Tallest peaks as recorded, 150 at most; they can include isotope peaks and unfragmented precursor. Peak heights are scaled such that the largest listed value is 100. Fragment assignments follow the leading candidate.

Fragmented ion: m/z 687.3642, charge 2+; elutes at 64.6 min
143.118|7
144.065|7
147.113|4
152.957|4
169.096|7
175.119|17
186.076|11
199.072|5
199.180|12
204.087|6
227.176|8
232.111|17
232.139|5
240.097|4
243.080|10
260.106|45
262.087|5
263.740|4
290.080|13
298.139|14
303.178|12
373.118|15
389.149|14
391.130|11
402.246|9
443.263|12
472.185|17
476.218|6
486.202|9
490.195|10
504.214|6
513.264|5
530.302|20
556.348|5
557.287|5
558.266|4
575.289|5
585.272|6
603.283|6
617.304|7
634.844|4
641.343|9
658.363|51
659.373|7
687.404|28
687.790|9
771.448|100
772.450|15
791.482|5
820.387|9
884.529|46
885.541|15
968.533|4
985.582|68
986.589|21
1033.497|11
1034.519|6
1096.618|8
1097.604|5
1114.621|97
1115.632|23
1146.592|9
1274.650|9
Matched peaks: 175.12 is y1 +R; 303.18 is y2 +Q; 402.25 is y3 +V; 530.30 is y4 +Q; 658.36 is y5 +Q; 771.45 is y6 +L; 884.53 is y7 +I; 985.58 is y8 +T; 1114.62 is y9 +E; 1274.65 is y10 +C[Carbamidomethyl]; 260.11 is b2 +VC[Carbamidomethyl]; 389.15 is b3 +E; 490.20 is b4 +T; 603.28 is b5 +I; 1096.62 is y9-18; 1097.60 is y9-17; 472.19 is b4-18; 585.27 is b5-18; 232.11 is a2; 575.29 is a5; 199.18 is internal IL-28; 227.18 is internal IL; 262.09 is internal C[Carbamidomethyl]E-28; 290.08 is internal C[Carbamidomethyl]E; 373.12 is internal C[Carbamidomethyl]ET-18; 391.13 is internal C[Carbamidomethyl]ET; 504.21 is internal C[Carbamidomethyl]ETI; 772.45 is y6 13C; 885.54 is y7 13C; 986.59 is y8 13C; 1115.63 is y9 13C
Assignment: VC[Carbamidomethyl]ETILQQVQR
Estimated probability: 99%
Formula: C57H100N18O19S | Intensity explained: 75% | Taxon: Ramazzottius varieornatus | Stretches of unproven order: none

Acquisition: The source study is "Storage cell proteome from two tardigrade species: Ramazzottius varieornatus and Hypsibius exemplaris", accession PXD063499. Organisms in this study: Ramazzottius varieornatus and Hypsibius exemplaris. Protein cleavage by trypsin. Recorded with HCD fragmentation (instrument: Orbitrap Exploris 480).